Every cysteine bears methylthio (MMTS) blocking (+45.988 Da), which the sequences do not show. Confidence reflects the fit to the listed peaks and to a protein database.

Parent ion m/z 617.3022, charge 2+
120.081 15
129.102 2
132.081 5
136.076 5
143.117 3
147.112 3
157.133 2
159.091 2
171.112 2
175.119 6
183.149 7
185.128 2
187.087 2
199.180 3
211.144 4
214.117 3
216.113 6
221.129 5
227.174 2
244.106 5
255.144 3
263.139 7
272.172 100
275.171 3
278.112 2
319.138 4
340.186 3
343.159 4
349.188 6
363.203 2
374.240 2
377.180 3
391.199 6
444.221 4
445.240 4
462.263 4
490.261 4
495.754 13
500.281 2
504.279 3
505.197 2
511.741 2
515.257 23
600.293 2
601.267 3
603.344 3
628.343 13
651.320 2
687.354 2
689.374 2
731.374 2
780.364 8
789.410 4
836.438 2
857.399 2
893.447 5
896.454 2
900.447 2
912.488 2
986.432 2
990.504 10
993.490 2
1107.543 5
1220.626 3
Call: GWPLELLCEK (prob. 80%); alternatively GWPLELICEK (prob. 15%)
Fragment assignments under the best match: [(495.754, "y8²⁺"), (990.504, "y8"), (780.364, "y6"), (216.113, "a2"), (893.447, "y7"), (244.106, "b2"), (147.112, "y1"), (651.320, "y5"), (129.102, "y1-H2O"), (159.091, "immonium W")]

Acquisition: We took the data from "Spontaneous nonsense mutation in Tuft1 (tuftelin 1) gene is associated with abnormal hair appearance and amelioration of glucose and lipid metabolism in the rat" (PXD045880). Sample source (organism): Rattus norvegicus. Conditions of this sample: strain: BXH6 recombinant inbred; material: liver; genotype: Tuft1 nonsense mutant. Peptides were generated by digestion with trypsin. Instrument: Orbitrap Exploris 480 (fragmentation by HCD).